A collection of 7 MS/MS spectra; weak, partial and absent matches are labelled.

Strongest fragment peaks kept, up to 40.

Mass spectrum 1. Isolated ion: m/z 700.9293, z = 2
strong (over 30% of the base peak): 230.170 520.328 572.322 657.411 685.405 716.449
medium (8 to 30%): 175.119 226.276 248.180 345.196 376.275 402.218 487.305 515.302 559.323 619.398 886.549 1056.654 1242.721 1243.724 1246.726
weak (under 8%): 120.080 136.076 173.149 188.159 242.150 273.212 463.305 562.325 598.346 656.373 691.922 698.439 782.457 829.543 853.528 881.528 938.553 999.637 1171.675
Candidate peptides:
- (+229.16)-DGLGLPVGSK(+229.16): firm
Error: -0.0 ppm | Organism: Homo sapiens
Labelled peaks: 716.45 = y5, 230.17 = cleaved tag, 572.32 = b4, 685.41 = b5, 657.41 = a5, 520.33 = y3, 376.28 = y1, 515.30 = b3, 487.31 = a3, 345.20 = b1, 402.22 = b2, 886.55 = y7, 619.40 = y4, 1056.65 = y9, 463.31 = y2, 881.53 = b7, 691.92 = precursor-H2O^2, 938.55 = b8, 698.44 = y5-H2O, 853.53 = a7, 782.46 = b6, 999.64 = y8

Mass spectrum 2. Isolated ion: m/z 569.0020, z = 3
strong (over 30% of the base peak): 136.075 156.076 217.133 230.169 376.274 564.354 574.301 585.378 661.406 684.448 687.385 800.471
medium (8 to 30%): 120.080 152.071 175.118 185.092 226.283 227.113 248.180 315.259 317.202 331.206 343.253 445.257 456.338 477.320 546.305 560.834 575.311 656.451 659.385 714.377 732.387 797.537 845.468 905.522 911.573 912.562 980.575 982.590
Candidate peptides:
- (+229.16)-SQEIIPFPSTK(+229.16): firm
Error: -1.3 ppm | Organism: Homo sapiens
Labelled peaks: 574.30 = b3, 661.41 = y4, 230.17 = cleaved tag, 687.39 = b4, 376.27 = y1, 800.47 = b5, 564.35 = y3, 120.08 = immonium F, 477.32 = y2, 546.31 = a3, 331.21 = y4^2, 659.39 = a4, 445.26 = b2, 905.52 = y6, 317.20 = b1, 185.09 = int(PS)

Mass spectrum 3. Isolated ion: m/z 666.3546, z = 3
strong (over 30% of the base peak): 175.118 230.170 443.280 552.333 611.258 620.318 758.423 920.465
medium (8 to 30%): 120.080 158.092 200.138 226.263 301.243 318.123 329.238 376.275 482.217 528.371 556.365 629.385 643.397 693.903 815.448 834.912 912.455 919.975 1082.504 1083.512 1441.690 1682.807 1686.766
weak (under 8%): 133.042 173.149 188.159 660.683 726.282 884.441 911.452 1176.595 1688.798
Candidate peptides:
- (+229.16)-VNISDGVK(+229.16)DEFC(+57.02)R: firm
Error: -1.7 ppm | Organism: Homo sapiens
Labelled peaks: 230.17 = cleaved tag, 620.32 = y8^2, 758.42 = b5, 611.26 = y4, 175.12 = y1, 443.28 = b2, 329.24 = b1, 301.24 = a1, 693.90 = b9^2, 482.22 = y3, 318.12 = y2-NH3, 834.91 = y12^2, 556.37 = b3, 528.37 = a3, 120.08 = immonium F, 815.45 = b6, 629.39 = int(DGVK(+229.16)), 158.09 = y1-NH3, 1441.69 = y10, 643.40 = b4, 133.04 = immonium C(cam), 726.28 = y5, 660.68 = precursor-NH3^3

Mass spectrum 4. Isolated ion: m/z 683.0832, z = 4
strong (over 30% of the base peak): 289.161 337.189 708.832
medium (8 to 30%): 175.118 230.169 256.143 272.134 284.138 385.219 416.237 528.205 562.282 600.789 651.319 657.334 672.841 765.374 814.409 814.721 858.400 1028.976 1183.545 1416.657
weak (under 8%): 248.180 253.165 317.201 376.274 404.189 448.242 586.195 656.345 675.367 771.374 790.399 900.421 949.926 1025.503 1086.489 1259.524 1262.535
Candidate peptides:
- (+229.16)-SMNLRPEEDDIPWEDLRDNR: firm
Error: -1.5 ppm | Organism: Homo sapiens
Labelled peaks: 708.83 = b10^2, 289.16 = y2, 337.19 = y5^2, 230.17 = cleaved tag, 651.32 = b9^2, 175.12 = y1, 657.33 = y10^2, 562.28 = b3, 765.37 = b11^2, 272.13 = y2-NH3, 416.24 = b5^2, 600.79 = y9^2, 385.22 = int(DLR), 1028.98 = b15^2, 1416.66 = b10, 284.14 = int(PW), 1183.55 = y9-NH3, 256.14 = int(PW-CO), 528.21 = int(PWED), 675.37 = b4, 900.42 = y7-NH3, 586.20 = int(PEEDD), 1086.49 = y8-NH3, 448.24 = b2, 949.93 = y15^2, 404.19 = y3, 317.20 = b1, 771.37 = y6-NH3, 656.35 = y5-NH3

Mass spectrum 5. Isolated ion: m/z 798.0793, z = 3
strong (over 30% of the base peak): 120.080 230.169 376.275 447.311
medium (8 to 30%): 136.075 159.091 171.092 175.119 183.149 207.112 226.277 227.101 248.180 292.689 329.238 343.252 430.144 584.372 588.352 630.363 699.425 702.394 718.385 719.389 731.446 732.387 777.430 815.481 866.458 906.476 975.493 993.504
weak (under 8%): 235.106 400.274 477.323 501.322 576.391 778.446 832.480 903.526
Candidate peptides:
- (+229.16)-VATEFESFSFDATFHAK(+229.16): firm
Error: +0.3 ppm | Organism: Homo sapiens
Labelled peaks: 120.08 = immonium F, 230.17 = cleaved tag, 376.28 = y1, 447.31 = y2, 630.36 = b4, 584.37 = y3, 906.48 = b6, 993.50 = b7, 777.43 = b5, 292.69 = y3^2, 975.49 = b7-H2O, 731.45 = y4, 329.24 = b1, 207.11 = int(SF-CO), 235.11 = int(SF), 400.27 = b2, 832.48 = y5, 501.32 = b3, 903.53 = y6

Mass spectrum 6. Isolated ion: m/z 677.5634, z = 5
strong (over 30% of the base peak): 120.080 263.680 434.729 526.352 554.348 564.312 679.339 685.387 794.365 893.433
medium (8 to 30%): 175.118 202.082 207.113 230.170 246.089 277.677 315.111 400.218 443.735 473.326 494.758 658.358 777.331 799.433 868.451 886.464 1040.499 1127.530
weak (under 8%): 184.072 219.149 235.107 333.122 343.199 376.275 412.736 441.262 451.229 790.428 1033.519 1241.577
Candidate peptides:
- (+229.16)-ALEDFADNIK(+229.16)NDPDK(+229.16)EYNMPK(+229.16): tentative
Labelled peaks: 120.08 = immonium F, 473.33 = y2, 658.36 = b4, 230.17 = cleaved tag, 790.43 = y9^2, 376.28 = y1

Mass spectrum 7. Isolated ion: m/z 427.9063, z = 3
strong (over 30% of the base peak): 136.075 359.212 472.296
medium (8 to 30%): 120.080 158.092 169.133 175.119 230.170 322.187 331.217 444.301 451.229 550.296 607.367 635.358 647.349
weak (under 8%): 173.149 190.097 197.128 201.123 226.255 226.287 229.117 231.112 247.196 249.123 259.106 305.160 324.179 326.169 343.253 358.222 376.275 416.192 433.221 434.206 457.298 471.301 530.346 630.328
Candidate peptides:
- (+229.16)-ELYPVEFR: firm
Error: +0.2 ppm | Organism: Homo sapiens
Labelled peaks: 136.08 = immonium Y, 359.21 = b1, 472.30 = b2, 322.19 = y2, 647.35 = y5, 635.36 = b3, 550.30 = y4, 451.23 = y3, 169.13 = int(PV-CO), 175.12 = y1, 444.30 = a2, 331.22 = a1, 230.17 = cleaved tag, 158.09 = y1-NH3, 607.37 = a3, 120.08 = immonium F, 305.16 = y2-NH3, 197.13 = int(PV), 326.17 = int(PVE), 324.18 = y5^2, 434.21 = y3-NH3, 433.22 = y3-H2O, 630.33 = y5-NH3, 229.12 = int(VE), 201.12 = int(VE-CO)

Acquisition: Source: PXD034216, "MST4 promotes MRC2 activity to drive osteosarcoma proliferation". The material is from Homo sapiens. Conditions of this sample: strain: SaOS-2; material: osteosarcoma cells; tmt mix: MST4 overexpression and empty vector control, three replicates each. The peptides result from digestion with trypsin. Measured on Orbitrap Fusion (HCD).